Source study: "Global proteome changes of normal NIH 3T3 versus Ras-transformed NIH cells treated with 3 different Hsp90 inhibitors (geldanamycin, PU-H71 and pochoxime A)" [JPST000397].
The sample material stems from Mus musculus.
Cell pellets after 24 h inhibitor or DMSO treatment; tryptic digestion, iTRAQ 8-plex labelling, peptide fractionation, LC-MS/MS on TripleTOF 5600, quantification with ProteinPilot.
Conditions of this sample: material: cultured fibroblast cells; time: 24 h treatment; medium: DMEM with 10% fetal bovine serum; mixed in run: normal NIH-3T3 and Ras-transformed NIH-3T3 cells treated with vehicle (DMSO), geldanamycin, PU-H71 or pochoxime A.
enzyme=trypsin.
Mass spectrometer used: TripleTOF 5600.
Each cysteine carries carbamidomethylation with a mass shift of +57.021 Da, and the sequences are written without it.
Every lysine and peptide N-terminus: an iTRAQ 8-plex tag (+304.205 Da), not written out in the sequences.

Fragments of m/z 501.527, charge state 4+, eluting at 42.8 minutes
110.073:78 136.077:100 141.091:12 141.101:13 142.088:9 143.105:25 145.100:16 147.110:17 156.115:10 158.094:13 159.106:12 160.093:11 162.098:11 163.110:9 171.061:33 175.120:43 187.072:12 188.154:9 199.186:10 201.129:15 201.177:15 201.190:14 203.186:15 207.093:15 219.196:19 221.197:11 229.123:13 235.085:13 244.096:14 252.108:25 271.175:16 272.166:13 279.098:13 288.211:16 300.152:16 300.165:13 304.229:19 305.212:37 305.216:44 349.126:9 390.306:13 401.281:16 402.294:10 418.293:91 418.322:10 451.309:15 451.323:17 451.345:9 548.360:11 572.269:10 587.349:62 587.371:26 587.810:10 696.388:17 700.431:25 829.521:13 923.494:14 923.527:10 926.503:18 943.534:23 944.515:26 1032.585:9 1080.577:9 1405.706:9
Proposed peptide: LYDLNHNEIGELIR (confidence 99%)
Modifications: only the fixed ones; Theoretical neutral mass: 2002.0790 Da; Matched intensity: 51%; Bonds covered: 9 of 13; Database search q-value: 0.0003; Protein match: U5 small nuclear ribonucleoprotein 200 kDa helicase (Snrnp200, Q6P4T2); Residues: 1153-1166; Order taken from the database: Y2-D3, L4-N5, G10-E11
Fragment matches: {"110.07": "imm(H)", "136.08": "imm(Y)", "158.09": "y1-NH3", "175.12": "y1", "187.07": "GE internal", "252.11": "NH internal", "271.18": "y2-NH3", "279.10": "YD internal", "300.15": "EIG internal", "305.21": "whole tag", "390.31": "a1", "401.28": "y3", "418.29": "b1", "587.35": "y5", "587.81": "b7++", "696.39": "b3", "700.43": "y6", "923.53": "b5", "926.50": "y8-NH3", "943.53": "y8", "1080.58": "y9", "1405.71": "y12-NH3"}